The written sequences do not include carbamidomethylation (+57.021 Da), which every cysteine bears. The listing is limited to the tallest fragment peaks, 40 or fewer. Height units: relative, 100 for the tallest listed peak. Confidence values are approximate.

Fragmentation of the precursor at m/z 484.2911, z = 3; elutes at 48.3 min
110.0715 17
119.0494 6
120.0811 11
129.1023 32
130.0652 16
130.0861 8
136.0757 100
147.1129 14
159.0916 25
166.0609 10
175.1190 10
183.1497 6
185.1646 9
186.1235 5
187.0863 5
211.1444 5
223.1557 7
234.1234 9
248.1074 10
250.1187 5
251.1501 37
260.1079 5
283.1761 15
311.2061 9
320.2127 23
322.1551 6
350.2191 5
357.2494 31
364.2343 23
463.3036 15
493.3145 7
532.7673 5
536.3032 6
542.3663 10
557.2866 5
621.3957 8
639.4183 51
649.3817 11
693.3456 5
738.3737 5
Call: IHLVWYPGKPLK (99%)
Formula: C73H111N17O14
Share of listed intensity explained: 75%
Backbone bonds with an ion: 8 of 11
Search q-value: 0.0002
Neutral mass: 1449.851 Da
Fragment annotation:
110.0715 17 immonium H
119.0494 6 unassigned
120.0811 11 unassigned
129.1023 32 y1-18
130.0652 16 unassigned
130.0861 8 y1-17
136.0757 100 immonium Y
147.1129 14 y1
159.0916 25 immonium W
166.0609 10 unassigned
175.1190 10 unassigned
183.1497 6 internal PL-28
185.1646 9 unassigned
186.1235 5 internal GK
187.0863 5 unassigned
211.1444 5 internal PL
223.1557 7 a2
234.1234 9 unassigned
248.1074 10 unassigned
250.1187 5 unassigned
251.1501 37 b2
260.1079 5 unassigned
283.1761 15 internal PGK
311.2061 9 unassigned
320.2127 23 y6(2+)
322.1551 6 unassigned
350.2191 5 internal HLV
357.2494 31 y3
364.2343 23 b3
463.3036 15 b4
493.3145 7 internal PGKPL
532.7673 5 unassigned
536.3032 6 unassigned
542.3663 10 y5
557.2866 5 unassigned
621.3957 8 unassigned
639.4183 51 y6
649.3817 11 b5
693.3456 5 unassigned
738.3737 5 unassigned

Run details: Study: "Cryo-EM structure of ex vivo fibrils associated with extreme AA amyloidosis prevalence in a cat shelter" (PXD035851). Organism(s): Felis catus. The sample: strain: domestic short hair; material: kidney; health: AA amyloidosis with renal failure; setting: animal shelter. Protease: trypsin. Recorded with HCD fragmentation (instrument: Q Exactive).